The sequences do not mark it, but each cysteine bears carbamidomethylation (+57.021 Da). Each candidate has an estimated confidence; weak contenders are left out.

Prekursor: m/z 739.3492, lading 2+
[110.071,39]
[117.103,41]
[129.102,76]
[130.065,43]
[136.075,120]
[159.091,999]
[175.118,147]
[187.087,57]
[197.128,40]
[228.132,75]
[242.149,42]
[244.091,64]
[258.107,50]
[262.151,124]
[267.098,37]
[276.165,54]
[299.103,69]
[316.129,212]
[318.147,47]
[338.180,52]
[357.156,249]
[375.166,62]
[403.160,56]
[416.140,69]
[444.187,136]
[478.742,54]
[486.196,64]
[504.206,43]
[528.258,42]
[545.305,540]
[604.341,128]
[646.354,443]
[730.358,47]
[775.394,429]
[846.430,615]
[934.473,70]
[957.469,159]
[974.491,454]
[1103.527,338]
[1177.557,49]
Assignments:
159.091 imm. W
175.118 y1
258.107 int(EQ)
262.151 y2
316.129 int(WE)
357.156 b3-H2O
375.166 b3
403.160 int(SWE)
444.187 int(WEQ)
478.742 y9-H2O^2
486.196 b4-H2O
504.206 b4
545.305 y5
646.354 y6
775.394 y7
846.430 y8
957.469 y9-NH3
974.491 y9
1103.527 y10
Peptide: TSWEQAETPSVSR - secure
Modifications: none
Formula: C62H96N18O24
Calculated monoisotopic mass: 1476.6845 Da
Error: -0.4 ppm
Intensity explained: 80%
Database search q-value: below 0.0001
Protein: Splicing factor 3B subunit 1 (TRIADDRAFT_54034, B3RQX5)
Location: 203-215
Order taken from the database: T1-W3, P9-V11

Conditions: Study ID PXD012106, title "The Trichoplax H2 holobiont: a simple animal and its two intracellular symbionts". The sample derives from Trichoplax sp. H2. Experimental condition: material: whole animals. The digestion used trypsin. How were the spectra acquired? On Q Exactive, using HCD.